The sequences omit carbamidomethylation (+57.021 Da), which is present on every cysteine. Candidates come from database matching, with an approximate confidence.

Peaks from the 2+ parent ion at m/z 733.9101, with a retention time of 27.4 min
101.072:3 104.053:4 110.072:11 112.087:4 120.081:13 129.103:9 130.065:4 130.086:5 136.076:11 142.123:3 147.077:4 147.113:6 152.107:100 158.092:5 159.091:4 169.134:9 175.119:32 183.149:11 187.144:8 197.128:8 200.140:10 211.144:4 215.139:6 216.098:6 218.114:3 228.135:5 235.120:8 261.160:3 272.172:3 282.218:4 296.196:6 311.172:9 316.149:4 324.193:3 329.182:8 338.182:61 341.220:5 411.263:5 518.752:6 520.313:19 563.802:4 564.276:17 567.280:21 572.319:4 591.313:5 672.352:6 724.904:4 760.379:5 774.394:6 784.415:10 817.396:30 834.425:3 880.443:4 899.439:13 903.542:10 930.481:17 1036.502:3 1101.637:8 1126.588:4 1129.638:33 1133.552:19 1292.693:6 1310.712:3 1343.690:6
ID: (-17.03)-QLVK(+68.03)LGGRPEYR
Confidence: 0.99
Competing matches: none
Molecular formula: C67H107N19O18; Bonds covered: 6 of 11; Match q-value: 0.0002; Observed mass: 1465.806 Da; Residues the ladder does not order: Q1-V3, G6-R8, P9-E10
Assignments: 101.072: Imm-Q, 112.087: Imm-R-NH3, 136.076: Imm-Y, 158.092: y1-NH3, 175.119: y1, 197.128: a2, 228.135: internal LGG, 296.196: a3, 324.193: b3, 338.182: y2, 520.313: b4, 563.802: y9-NH3²⁺, 564.276: y4, 572.319: y9²⁺, 724.904: p-H2O²⁺, 760.379: y6-NH3, 817.396: y7-NH3, 834.425: y7, 903.542: b8, 930.481: y8-NH3, 1101.637: a10, 1129.638: b10, 1292.693: b11

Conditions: Sample species: Escherichia coli. Sample conditions: material: whole-cell protein; genotype: wild type; extract: crotonyl-lysine peptide enrichment. Cleavage enzyme: trypsin. Run on Q Exactive, fragmented with HCD.